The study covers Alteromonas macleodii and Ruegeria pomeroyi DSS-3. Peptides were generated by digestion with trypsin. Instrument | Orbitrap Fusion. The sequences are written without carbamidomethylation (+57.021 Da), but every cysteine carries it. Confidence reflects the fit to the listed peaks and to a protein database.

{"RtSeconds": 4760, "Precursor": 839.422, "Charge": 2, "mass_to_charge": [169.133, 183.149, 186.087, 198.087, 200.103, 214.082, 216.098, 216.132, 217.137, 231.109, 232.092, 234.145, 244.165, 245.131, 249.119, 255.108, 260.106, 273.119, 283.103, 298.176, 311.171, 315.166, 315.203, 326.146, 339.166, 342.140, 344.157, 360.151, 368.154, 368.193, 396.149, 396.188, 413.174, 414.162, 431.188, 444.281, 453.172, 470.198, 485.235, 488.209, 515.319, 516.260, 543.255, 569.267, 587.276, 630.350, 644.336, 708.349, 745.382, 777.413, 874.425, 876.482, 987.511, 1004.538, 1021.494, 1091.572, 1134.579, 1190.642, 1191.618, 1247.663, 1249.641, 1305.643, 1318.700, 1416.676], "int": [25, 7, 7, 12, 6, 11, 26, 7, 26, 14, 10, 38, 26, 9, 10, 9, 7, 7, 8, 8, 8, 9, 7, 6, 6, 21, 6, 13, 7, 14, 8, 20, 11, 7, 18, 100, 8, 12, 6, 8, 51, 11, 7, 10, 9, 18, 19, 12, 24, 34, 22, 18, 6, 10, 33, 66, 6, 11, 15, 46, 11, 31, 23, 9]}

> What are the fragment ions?
y2 234.145
y4 444.281
y5 515.319
y6 630.350
y7 777.413
y8 876.482
y9 1004.538
y10 1091.572
y11 1190.642
y12 1247.663
y13 1318.700
b3 232.092
b4 360.151
b5 431.188
b6 488.209
b7 587.276
y2-18 216.132
y9-17 987.511
b3-18 214.082
b4-18 342.140
b5-18 413.174
b5-17 414.162
b6-18 470.198
b7-18 569.267
SQ-18 internal 198.087
QA internal 200.103
SQ internal 216.098
GSQ-18 internal 255.108
GSQ internal 273.119
PIS internal 298.176
VSQ internal 315.166
GSQA internal 344.157

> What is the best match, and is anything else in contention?
SGSQAGVSQVFDAPISK (0.99)
Probable second peptide in the scan: LMQGGGLFETGAGGSAPK (2+, m/z 839.42): y2 244.165, b2 245.131, y3 315.203, y8 644.336, y9 745.382, y10 874.425, y11 1021.494, y12 1134.579, y15 1305.643